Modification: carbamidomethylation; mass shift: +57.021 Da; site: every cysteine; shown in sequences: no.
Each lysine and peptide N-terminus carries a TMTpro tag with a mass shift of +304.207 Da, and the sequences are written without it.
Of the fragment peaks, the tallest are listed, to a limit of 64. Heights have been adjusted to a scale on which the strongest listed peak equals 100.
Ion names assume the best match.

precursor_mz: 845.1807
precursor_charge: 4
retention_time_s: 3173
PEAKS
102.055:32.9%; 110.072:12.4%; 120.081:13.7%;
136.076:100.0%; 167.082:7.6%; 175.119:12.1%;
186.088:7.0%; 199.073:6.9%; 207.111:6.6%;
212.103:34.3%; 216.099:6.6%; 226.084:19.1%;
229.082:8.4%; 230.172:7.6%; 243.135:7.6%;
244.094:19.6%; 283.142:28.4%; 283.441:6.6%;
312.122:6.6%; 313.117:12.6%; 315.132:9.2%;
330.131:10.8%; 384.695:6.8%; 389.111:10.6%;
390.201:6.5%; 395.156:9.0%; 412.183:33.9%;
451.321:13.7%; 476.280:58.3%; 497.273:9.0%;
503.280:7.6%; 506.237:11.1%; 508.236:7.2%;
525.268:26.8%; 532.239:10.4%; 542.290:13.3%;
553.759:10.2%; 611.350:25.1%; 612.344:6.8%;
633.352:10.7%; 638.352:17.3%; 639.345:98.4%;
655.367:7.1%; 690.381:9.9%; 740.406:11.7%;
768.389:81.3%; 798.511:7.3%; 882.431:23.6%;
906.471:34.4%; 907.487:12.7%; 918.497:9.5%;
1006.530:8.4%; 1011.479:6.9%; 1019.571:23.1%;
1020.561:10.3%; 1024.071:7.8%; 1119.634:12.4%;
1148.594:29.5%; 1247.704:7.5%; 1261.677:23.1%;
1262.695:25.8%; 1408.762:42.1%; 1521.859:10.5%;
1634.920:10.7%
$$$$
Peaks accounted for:
175.12,y1 +R
542.29,y4 +HVM
655.37,y5 +I
906.47,y7 +HN
1019.57,y8 +I
1148.59,y9 +E
1261.68,y10 +L
1408.76,y11 +F
1521.86,y12 +I
1634.92,y13 +L
612.34,y15(3+) +AE
476.28,b3 +GGG
639.35,b4 +Y
768.39,b5 +E
882.43,b6 +N
1011.48,b7 +E
525.27,y4-NH3
638.35,y5-NH3
611.35,a4
186.09,int NA
212.10,int PN
216.10,int EN-CO
226.08,int EN-H2O
243.14,int EL
244.09,int EN
283.14,int PNA
315.13,int NAE
390.20,int FLE
412.18,int PNAE
102.06,imm(E)
110.07,imm(H)
120.08,imm(F)
136.08,imm(Y)
Sequences that fit:
1) GGGYENESAYPNAELIFLEIHNIHVMR | 99%
PTMs: only the fixed ones
Precursor mass error: +3.0 ppm
Intensity explained: 74%
From protein: Phosphatidylinositol-3-phosphate phosphatase MTMR1 (Mtmr1, Q9Z2C4)
Protein positions: 359-385
Precursor neutral mass: 3376.694 Da
Order not shown by the fragments: G1-G3, S8-N12, A13-E14, H21-N22, H24-M26

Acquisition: This sample is of Mus musculus origin. Recorded for this sample: material: medial prefrontal cortex. Protein digestion was performed with trypsin. For these measurements the instrument was Orbitrap Fusion Lumos.